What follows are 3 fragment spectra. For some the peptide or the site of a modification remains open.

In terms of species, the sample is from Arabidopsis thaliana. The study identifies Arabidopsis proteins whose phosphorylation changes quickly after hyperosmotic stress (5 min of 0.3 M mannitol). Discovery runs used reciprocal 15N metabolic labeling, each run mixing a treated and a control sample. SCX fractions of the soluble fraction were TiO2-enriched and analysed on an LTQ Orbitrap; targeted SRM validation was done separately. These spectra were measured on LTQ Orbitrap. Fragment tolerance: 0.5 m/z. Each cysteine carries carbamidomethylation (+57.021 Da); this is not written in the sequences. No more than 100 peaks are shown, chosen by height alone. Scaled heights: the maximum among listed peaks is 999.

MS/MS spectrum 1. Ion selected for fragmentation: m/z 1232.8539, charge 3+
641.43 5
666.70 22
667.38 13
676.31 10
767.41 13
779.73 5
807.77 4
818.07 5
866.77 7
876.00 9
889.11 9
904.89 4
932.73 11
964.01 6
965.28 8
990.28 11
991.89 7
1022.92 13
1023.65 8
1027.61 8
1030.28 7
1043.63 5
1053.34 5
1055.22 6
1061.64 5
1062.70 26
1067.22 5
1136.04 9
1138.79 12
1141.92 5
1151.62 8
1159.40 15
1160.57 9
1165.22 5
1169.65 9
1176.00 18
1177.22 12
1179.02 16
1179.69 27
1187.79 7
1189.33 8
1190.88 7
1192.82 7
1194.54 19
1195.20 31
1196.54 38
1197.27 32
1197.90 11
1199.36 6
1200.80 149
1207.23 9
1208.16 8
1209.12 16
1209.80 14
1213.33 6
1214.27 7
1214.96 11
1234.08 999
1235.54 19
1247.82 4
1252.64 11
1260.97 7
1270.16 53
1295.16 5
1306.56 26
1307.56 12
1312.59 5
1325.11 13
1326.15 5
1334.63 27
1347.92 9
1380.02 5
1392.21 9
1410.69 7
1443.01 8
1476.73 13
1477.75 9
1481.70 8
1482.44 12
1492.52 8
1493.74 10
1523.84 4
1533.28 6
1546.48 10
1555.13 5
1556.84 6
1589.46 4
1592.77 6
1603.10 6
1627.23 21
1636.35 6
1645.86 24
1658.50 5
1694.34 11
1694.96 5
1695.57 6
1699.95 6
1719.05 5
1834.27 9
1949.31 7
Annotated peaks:
ion	m/z
y9+	1062.70
y10+	1176.00
y12++	666.70
y14++	767.41
y17++	932.73
y22++	1196.54
b9+	1030.28
b10+	1159.40
b11+	1306.56
b31++	1694.34
y30-H3PO4++	1658.50
b18-H2O++	1022.92
b10+ M+1	1160.57
b11+ M+1	1307.56
Sequence: APDS[+79.9663]FDSDDEFPGEEDNDTSDGVIVARPITDYK
Confidence: likely, 80%
Not ruled out: APDSFDS[+79.9663]DDEFPGEEDNDTSDGVIVARPITDYK (long shot, 15%)
The site of the modification is ambiguous.

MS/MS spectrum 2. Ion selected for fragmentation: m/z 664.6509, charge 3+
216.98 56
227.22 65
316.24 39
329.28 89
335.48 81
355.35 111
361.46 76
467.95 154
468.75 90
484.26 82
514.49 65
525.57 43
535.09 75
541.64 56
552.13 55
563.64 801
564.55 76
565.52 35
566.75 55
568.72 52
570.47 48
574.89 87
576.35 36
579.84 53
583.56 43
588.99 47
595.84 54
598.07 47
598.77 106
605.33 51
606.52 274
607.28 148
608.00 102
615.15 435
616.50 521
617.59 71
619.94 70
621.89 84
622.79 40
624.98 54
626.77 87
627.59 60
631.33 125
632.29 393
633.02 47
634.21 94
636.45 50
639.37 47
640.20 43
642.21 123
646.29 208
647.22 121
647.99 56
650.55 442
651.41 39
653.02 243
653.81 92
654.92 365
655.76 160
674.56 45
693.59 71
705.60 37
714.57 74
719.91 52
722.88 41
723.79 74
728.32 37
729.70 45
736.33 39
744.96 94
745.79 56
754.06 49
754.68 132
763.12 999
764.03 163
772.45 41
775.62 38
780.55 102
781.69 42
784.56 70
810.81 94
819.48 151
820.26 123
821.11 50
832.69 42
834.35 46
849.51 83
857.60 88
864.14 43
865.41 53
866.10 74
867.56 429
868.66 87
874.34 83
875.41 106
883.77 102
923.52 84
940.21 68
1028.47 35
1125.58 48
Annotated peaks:
ion	m/z
y3+	335.48
y9+	1028.47
y10+	1125.58
y10++	563.64
y12++	650.55
y14++	763.12
y15++	819.48
y16++	883.77
y17++	940.21
b2+	227.22
b3+	355.35
b6+	693.59
b8+	867.56
b17++	923.52
b8-H2O+	849.51
b14-H3PO4++	744.96
b7+ or b15-H3PO4++	780.55
b17-H3PO4++ or y16-H2O++	874.34
precursor-H3PO4+++	632.29
b8+ M+1	868.66
Sequence: IIQLPQSSPDES[+79.9663]PNASTK
Confidence: near certain, 98%
Bonds covered: 9 of 17

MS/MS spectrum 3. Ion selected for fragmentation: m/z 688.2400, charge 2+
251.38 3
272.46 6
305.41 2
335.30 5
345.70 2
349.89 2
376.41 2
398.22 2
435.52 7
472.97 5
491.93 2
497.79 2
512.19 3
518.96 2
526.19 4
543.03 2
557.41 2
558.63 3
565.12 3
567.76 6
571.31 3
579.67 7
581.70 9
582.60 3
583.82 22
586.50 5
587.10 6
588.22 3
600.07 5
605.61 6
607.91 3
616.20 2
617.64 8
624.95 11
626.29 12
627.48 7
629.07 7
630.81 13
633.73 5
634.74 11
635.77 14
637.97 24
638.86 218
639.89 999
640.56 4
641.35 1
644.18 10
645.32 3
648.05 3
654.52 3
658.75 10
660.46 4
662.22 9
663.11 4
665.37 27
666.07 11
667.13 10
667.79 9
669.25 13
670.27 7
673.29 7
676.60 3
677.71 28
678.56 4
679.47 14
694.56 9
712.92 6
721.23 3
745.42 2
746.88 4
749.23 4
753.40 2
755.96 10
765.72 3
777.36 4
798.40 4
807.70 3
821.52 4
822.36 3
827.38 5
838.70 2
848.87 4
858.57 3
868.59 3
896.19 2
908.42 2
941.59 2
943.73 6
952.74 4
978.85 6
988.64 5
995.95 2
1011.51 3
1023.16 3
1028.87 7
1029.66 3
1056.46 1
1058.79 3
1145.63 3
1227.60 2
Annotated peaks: no ion series assigned
Sequence: unassigned